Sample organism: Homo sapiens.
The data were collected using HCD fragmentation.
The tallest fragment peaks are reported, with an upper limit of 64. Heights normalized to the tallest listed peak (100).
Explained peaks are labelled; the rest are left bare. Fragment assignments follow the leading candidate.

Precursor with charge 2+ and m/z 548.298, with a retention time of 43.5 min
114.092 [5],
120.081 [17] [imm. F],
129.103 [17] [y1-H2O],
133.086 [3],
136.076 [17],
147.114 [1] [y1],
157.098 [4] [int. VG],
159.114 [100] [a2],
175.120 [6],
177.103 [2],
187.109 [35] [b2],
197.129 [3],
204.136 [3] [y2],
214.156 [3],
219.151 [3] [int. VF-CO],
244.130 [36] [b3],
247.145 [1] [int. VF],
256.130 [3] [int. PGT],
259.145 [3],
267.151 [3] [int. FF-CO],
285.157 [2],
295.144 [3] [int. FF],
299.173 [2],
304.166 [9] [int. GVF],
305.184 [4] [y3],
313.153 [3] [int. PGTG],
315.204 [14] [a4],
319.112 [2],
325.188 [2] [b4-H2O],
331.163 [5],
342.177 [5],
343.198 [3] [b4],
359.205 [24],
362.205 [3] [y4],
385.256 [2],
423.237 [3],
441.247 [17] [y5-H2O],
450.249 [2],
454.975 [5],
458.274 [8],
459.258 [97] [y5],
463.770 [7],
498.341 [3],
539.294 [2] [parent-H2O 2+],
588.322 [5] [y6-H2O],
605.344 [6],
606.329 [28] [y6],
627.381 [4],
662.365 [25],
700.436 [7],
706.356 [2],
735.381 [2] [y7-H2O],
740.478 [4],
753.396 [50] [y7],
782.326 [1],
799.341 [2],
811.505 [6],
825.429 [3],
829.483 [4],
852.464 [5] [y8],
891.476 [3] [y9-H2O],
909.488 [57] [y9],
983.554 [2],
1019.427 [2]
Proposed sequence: SVGVFFPGTGK (confidence 0.99)
Modifications: none
Chemical formula: C52H78N12O14
Theoretical neutral mass: 1094.5760 Da
Backbone bonds with an ion: 9 of 10
Protein match: Heat shock 70 kDa protein 13 (HSPA13, P48723)
Residues: 44-54
Taxon: Homo sapiens